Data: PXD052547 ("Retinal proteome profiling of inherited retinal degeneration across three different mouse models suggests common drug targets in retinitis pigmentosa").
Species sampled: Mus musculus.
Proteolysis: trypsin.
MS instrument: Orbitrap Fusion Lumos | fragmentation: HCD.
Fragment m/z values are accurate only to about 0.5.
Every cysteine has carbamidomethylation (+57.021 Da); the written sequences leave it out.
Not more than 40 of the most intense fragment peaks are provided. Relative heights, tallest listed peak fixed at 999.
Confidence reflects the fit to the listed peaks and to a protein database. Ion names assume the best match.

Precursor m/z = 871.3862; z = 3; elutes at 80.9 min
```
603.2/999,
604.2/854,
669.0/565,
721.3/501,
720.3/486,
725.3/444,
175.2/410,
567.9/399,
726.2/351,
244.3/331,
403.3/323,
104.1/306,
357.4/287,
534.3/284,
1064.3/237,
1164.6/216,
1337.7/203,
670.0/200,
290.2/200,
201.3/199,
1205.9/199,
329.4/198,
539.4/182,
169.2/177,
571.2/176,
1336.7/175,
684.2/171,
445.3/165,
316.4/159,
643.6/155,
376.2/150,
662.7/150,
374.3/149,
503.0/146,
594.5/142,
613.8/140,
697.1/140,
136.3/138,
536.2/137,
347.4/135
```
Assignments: 175.2 -> y(1) +R; 290.2 -> y(2) +D; 403.3 -> y(3) +I; 534.3 -> y(4) +M; 720.3 -> y(6) +GE; 567.9 -> b(9)++; 603.2 -> b(10)++ +A; 1336.7 -> b(11) +M; 669.0 -> b(11)++; 725.3 -> b(12)++ +L; 594.5 -> b(10)-H2O++; 104.1 -> immonium M
Best hit: ELHDM(+15.99)FVDMAMLVESQGEMIDR
Assignment confidence: 0.60
Competing matches: ELHDMFVDM(+15.99)AMLVESQGEMIDR 0.25
Organism: Mus musculus | Neutral mass: 2611.137 Da